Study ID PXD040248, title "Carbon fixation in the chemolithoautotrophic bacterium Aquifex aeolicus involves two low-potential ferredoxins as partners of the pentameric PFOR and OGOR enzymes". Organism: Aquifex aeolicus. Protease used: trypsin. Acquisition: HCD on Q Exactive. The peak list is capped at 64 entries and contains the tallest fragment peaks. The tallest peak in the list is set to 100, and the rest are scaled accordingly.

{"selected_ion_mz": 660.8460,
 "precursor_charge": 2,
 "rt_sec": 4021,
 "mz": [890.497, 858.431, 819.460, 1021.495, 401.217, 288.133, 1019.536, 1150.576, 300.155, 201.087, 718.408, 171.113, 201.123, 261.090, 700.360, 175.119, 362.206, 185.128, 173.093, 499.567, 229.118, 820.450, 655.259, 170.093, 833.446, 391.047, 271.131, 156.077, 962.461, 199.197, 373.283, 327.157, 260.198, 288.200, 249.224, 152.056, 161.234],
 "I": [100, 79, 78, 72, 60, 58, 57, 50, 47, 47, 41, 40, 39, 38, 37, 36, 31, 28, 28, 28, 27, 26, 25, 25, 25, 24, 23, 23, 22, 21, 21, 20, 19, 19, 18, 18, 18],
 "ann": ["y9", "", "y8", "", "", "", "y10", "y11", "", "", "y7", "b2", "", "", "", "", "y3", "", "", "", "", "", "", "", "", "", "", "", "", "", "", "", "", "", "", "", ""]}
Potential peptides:
1) AVMEATGSVLTNK	very high, 99%
Modified residues: none
Chemical formula: C55H97N15O20S
Theoretical neutral mass: 1319.6755 Da
Precursor error: +1.5 ppm
Intensity explained: 29%
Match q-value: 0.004
From protein: Serine hydroxymethyltransferase (glyA, O66776)
Residues: 38-50
Taxon: Aquifex aeolicus
Precursor neutral mass: 1319.677 Da
Cleavage: one end was not made by the enzyme